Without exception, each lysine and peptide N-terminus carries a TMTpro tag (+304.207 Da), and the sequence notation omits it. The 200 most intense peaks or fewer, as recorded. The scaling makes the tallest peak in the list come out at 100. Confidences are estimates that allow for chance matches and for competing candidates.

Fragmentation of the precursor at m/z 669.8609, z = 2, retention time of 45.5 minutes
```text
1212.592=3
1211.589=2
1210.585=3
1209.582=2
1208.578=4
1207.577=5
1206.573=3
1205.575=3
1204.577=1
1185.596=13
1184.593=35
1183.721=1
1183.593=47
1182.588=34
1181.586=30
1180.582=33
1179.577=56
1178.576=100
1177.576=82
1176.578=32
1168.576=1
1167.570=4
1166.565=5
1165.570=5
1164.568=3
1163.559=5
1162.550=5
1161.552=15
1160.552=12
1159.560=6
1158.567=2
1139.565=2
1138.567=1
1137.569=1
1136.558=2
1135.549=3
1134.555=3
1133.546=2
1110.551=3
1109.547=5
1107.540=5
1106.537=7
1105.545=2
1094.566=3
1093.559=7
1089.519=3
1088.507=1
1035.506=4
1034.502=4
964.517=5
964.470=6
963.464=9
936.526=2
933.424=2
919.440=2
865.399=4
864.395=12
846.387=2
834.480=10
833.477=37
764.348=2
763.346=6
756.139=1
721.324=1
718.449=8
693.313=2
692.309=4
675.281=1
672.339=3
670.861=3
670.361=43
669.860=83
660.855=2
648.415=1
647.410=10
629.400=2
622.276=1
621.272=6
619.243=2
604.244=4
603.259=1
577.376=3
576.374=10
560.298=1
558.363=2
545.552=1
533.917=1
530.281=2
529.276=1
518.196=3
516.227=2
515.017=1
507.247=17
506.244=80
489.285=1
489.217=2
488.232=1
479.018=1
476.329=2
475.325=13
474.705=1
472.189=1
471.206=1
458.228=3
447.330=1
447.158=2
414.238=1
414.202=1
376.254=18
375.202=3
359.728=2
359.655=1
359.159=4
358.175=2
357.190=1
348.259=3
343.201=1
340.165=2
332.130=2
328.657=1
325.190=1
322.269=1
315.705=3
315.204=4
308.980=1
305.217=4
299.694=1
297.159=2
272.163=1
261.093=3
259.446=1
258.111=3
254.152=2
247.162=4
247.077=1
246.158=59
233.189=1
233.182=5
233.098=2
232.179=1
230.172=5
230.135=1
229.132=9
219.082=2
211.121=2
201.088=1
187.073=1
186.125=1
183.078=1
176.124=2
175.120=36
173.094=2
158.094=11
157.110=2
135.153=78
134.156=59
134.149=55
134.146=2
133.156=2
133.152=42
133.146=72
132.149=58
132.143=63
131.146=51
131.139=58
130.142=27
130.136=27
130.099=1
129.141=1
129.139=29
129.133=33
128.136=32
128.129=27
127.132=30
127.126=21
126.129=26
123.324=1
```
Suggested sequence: AVTAADMEAR (0.99)
Mods: only the fixed ones | Monoisotopic mass: 1337.6934 Da | Observed mass: 1337.707 Da | Order taken from the database: none
Assigned peaks:
| m/z | ion |
|---|---|
| 669.860 | precursor++ |
| 506.244 | y4+ |
| 135.153 | tag reporter |
| 133.146 | tag reporter |
| 132.143 | tag reporter |
| 134.156 | tag reporter |
| 246.158 | y2+ |
| 131.139 | tag reporter |
| 132.149 | tag reporter |
| 134.149 | tag reporter |
| 131.146 | tag reporter |
| 670.361 | precursor++ M+1 |
| 133.152 | tag reporter |
| 833.477 | b6+ |
| 175.120 | y1+ |
| 129.133 | tag reporter |
| 128.136 | tag reporter |
| 127.132 | tag reporter |
| 129.139 | tag reporter |
| 128.129 | tag reporter |
| 130.136 | tag reporter |
| 130.142 | tag reporter |
| 126.129 | tag reporter |
| 127.126 | tag reporter |
| 376.254 | b1+ |
| 507.247 | y4+ M+1 |
| 475.325 | b2+ |
| 864.395 | y8+ |
| 158.094 | y1-NH3+ |
| 647.410 | b4+ |
| 576.374 | b3+ |
| 834.480 | b6+ M+1 |
| 963.464 | y9+ |
| 229.132 | y2-NH3+ |
| 718.449 | b5+ |
| 1093.559 | b8+ |
| 621.272 | y5+ |
| 763.346 | y7+ |
| 964.470 | y9+ M+1 |
| 964.517 | b7+ |
| 865.399 | y8+ M+1 |
| 305.217 | intact tag |
| 604.244 | y5-NH3+ |
| 247.162 | y2+ M+1 |
| 692.309 | y6+ |
| 359.159 | int TAAD |
| 670.861 | precursor++ M+2 |
| 261.093 | int ME |
| 375.202 | y3+ |
| 1094.566 | b8+ M+1 |
| 258.111 | int AAD |
| 348.259 | a1+ |
| 577.376 | b3+ M+1 |
| 660.855 | precursor-H2O++ |
| 558.363 | b3-H2O+ |
| 134.146 | tag reporter |
| 489.217 | y4-NH3+ |
| 447.158 | int ADME |
| 358.175 | y3-NH3+ |
| 133.156 | tag reporter |
| 476.329 | b2+ M+1 |
| 332.130 | int MEA |
| 219.082 | int DM-CO |
| 157.110 | y1-H2O+ |
| 254.152 | int VTA-H2O |
| 936.526 | a7+ |
| 176.124 | y1+ M+1 |
| 173.094 | int TA |
| 764.348 | y7+ M+1 |
| 693.313 | y6+ M+1 |
| 233.098 | int ME-CO |
| 629.400 | b4-H2O+ |
| 846.387 | y8-H2O+ |
| 603.259 | y5-H2O+ |
| 622.276 | y5+ M+1 |
| 272.163 | int VTA |
| 187.073 | int AD |
| 447.330 | a2+ |
| 183.078 | int EA-H2O |
| 247.077 | int DM |
| 343.201 | int VTAA |
| 357.190 | y3-H2O+ |
| 675.281 | y6-NH3+ |
| 488.232 | y4-H2O+ |
| 230.135 | y2-NH3+ M+1 |
| 201.088 | int EA |
| 648.415 | b4+ M+1 |
| 129.141 | tag reporter |

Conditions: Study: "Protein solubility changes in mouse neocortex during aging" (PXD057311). The sample analysed here came from Mus musculus. Sample details: run type: fraction series; material: neocortex; fraction: basic pH fraction 42. The sample was digested using trypsin. The mass spectrometer used was Orbitrap Exploris 480, with HCD as the fragmentation method.